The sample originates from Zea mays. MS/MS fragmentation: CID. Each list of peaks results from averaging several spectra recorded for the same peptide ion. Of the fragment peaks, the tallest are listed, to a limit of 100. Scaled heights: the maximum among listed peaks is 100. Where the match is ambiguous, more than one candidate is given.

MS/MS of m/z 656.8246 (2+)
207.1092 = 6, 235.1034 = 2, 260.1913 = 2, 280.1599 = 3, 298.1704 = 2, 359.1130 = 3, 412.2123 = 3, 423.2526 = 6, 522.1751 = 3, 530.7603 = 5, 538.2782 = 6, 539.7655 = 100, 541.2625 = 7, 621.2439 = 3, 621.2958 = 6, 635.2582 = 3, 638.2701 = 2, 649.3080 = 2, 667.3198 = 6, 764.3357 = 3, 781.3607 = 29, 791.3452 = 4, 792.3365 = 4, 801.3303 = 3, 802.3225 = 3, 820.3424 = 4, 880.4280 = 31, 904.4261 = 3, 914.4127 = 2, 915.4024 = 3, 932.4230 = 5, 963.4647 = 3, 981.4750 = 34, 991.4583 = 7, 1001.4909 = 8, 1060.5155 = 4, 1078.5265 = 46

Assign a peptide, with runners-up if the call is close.
AYPTVNEDYLK
Est. probability: 99%

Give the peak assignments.
207.1092 [a2] | 235.1034 [b2] | 260.1913 [y2] | 280.1599 [internal PTV-H2O] | 298.1704 [internal PTV] | 359.1130 [internal NED] | 412.2123 [internal PTVN] | 423.2526 [y3] | 522.1751 [internal NEDY] | 530.7603 [y9-H2O^2] | 538.2782 [y4] | 539.7655 [y9^2] | 621.2958 [y10^2] | 649.3080 [y5-H2O] | 667.3198 [y5] | 764.3357 [y6-NH3] | 781.3607 [y6] | 880.4280 [y7] | 963.4647 [y8-H2O] | 981.4750 [y8] | 1060.5155 [y9-H2O] | 1078.5265 [y9]

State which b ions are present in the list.
b2.

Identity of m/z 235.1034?
For m/z 235.1034, the assignment is b2: the first 2 residues (AY), charge 1+.

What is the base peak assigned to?
The signal at m/z 539.7655 is annotated y9^2: the last 9 residues (PTVNEDYLK), charge 2+.

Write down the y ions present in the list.
y2, y3, y4, y5, y6, y7, y8, y9 and y10.